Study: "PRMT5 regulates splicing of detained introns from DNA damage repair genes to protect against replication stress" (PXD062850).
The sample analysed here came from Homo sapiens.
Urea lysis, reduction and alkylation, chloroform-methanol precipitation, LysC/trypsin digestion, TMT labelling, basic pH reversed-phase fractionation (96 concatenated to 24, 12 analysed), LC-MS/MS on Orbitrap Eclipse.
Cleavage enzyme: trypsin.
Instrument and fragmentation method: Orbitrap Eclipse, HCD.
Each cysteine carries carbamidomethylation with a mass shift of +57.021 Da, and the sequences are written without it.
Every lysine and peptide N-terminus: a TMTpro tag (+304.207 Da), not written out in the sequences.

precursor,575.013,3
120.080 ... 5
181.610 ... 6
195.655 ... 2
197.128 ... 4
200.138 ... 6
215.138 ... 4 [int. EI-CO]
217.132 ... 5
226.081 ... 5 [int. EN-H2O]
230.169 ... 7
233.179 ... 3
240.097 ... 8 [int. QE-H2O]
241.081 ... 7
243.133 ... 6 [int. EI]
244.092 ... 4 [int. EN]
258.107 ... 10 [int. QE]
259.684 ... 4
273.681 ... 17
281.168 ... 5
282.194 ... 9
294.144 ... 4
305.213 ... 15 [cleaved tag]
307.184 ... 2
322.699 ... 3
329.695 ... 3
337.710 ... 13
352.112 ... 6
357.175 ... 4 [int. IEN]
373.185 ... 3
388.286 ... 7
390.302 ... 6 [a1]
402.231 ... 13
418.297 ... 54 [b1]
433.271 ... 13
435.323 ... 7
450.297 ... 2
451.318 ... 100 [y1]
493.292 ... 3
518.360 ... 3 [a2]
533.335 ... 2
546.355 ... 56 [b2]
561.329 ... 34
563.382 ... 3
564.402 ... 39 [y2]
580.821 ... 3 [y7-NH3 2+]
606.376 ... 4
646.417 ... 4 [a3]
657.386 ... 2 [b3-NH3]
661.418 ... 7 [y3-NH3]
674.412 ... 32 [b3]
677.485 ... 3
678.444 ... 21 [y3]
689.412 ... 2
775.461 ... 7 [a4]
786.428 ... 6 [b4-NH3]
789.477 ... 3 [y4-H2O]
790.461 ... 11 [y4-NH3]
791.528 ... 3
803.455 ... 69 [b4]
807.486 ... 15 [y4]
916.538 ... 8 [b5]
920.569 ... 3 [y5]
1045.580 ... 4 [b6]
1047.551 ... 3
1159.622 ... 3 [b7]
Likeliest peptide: LQQEIENLK
Estimated probability: 0.75
Also possible: LQQELENLK (confidence 0.25)
Measured neutral mass: 1722.017 Da